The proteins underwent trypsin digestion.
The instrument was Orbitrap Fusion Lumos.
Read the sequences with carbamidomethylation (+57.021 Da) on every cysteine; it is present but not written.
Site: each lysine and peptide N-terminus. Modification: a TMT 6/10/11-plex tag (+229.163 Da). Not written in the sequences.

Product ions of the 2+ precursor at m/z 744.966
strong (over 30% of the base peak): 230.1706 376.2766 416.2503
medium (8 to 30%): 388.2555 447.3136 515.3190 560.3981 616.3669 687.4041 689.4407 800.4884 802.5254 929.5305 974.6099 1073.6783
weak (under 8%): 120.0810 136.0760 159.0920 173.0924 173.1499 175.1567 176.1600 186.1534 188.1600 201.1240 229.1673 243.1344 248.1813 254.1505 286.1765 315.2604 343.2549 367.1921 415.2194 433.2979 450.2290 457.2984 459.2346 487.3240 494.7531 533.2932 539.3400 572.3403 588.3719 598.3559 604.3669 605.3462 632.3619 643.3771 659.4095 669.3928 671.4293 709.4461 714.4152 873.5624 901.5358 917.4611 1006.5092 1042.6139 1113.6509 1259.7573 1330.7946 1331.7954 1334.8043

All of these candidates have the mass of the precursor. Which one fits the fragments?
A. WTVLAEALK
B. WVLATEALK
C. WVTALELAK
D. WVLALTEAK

Final answer: C, WVTALELAK. How many b and y ions match? 10 for A, 10 for B, 16 for C and 8 for D.

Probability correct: 99%
Matched peaks:
376.2766,y1
447.3136,y2
560.3981,y3
689.4407,y4
802.5254,y5
873.5624,y6
974.6099,y7
1073.6783,y8
416.2503,b1
515.3190,b2
616.3669,b3
687.4041,b4
800.4884,b5
929.5305,b6
1042.6139,b7
1113.6509,b8
671.4293,y4-18
598.3559,b3-18
669.3928,b4-18
388.2555,a1
487.3240,a2
588.3719,a3
659.4095,a4
901.5358,a6
173.0924,int. TA
201.1240,int. VT
243.1344,int. LE
286.1765,int. TAL
415.2194,int. TALE
159.0920,imm. W
230.1706,cleaved tag